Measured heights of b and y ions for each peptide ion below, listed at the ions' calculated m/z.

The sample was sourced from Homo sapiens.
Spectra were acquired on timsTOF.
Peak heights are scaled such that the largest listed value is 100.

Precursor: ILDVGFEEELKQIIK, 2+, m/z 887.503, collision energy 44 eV
227.175: 35 b(2)
260.197: 25 y(2)
342.202: 100 b(3)
373.281: 38 y(3)
441.271: 39 b(4)
498.292: 47 b(5)
501.340: 18 y(4)
629.434: 25 y(5)
645.361: 32 b(6)
742.519: 46 y(6)
774.403: 41 b(7)
871.561: 39 y(7)
903.446: 15 b(8)
1000.604: 38 y(8)
1032.488: 30 b(9)
1129.646: 44 y(9)
1145.573: 32 b(10)
1273.667: 24 b(11)
1276.715: 16 y(10)
1333.736: 20 y(11)
1401.726: 52 b(12)
1432.805: 12 y(12)
1514.810: 21 b(13)
1547.832: 75 y(13)
1660.916: 24 y(14)

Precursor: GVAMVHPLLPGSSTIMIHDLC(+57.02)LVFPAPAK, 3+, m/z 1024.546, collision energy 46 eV
315.203: 36 y(3)
359.175: 45 b(4)
458.243: 76 b(5)
483.293: 42 y(5)
595.302: 75 b(6)
615.831: 100 y(11)^2+
630.361: 47 y(6)
684.361: 90 y(12)^2+
692.355: 63 b(7)
729.429: 47 y(7)
796.420: 66 b(16)^2+
806.423: 36 y(14)^2+
862.965: 40 y(15)^2+
918.523: 57 b(9)
921.492: 43 b(18)^2+
1002.544: 25 y(9)
1035.547: 21 b(20)^2+
1072.597: 53 b(11)
1077.558: 45 y(20)^2+
1172.105: 31 b(22)^2+
1221.639: 58 b(23)^2+
1230.655: 63 y(11)
1239.168: 36 y(23)^2+
1295.173: 50 b(24)^2+
1347.709: 55 b(14)
1379.218: 51 b(26)^2+
1480.798: 14 y(13)

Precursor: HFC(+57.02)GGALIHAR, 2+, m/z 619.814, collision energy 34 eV
285.135: 39 b(2)
383.215: 47 y(3)
445.165: 26 b(3)
496.299: 49 y(4)
502.187: 13 b(4)
559.208: 19 b(5)
609.383: 30 y(5)
630.245: 21 b(6)
680.420: 33 y(6)
737.442: 33 y(7)
743.329: 31 b(7)
794.463: 71 y(8)
856.413: 8 b(8)
954.494: 100 y(9)
993.472: 18 b(9)
1064.509: 39 b(10)
1101.562: 24 y(10)